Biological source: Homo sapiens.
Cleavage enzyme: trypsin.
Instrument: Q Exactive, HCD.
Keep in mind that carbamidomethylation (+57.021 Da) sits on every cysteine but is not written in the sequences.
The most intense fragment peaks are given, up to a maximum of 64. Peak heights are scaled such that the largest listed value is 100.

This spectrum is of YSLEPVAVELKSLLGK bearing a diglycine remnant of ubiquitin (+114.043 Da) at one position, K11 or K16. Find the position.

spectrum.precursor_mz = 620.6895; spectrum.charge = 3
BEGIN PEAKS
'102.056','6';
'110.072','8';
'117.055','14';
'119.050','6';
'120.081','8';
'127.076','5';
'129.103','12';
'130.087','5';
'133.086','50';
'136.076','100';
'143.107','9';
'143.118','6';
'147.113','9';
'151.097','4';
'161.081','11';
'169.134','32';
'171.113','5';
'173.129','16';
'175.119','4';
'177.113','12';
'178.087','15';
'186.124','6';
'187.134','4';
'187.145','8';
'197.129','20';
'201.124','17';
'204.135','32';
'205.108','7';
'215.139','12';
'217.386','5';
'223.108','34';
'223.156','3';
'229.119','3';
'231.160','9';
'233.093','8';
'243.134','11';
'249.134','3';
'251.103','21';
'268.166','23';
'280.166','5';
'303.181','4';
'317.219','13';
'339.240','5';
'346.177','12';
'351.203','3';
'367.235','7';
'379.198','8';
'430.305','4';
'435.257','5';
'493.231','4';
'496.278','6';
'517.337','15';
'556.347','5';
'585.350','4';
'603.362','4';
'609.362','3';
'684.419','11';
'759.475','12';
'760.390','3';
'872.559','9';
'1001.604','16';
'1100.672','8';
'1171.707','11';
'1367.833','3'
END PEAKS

The site of modification is K11; the peptide is YSLEPVAVELK[+114.0429]SLLGK. On the basis of y2 at 204.135, y3 at 317.219 and y5 at 517.337, the site that fits is K11, not K16.

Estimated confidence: 99%
Peak assignments: 136.076 (Y immonium), 223.108 (a2), 169.134 (PV-CO internal), 204.135 (y2), 268.166 (PVA internal), 251.103 (b2), 197.129 (PV internal), 201.124 (SL internal), 1001.604 (y8), 173.129 (SL-CO internal), 517.337 (y5), 317.219 (y3), 346.177 (b3-H2O), 129.103 (y1-H2O), 215.139 (LE-CO internal), 759.475 (y6), 684.419 (y12^2), 1171.707 (y10), 243.134 (LE internal), 147.113 (y1), 872.559 (y7), 1100.672 (y9), 233.093 (b2-H2O), 367.235 (PVAV internal), 143.118 (VA-CO internal), 496.278 (PVAVE internal), 102.056 (E immonium), 186.124 (y2-H2O), 556.347 (LK[+114.0429]SL internal), 130.087 (y1-NH3), 171.113 (VA internal), 430.305 (y4), 493.231 (b4), 1367.833 (y12), 609.362 (PVAVEL internal), 760.390 (b7), 229.119 (VE internal)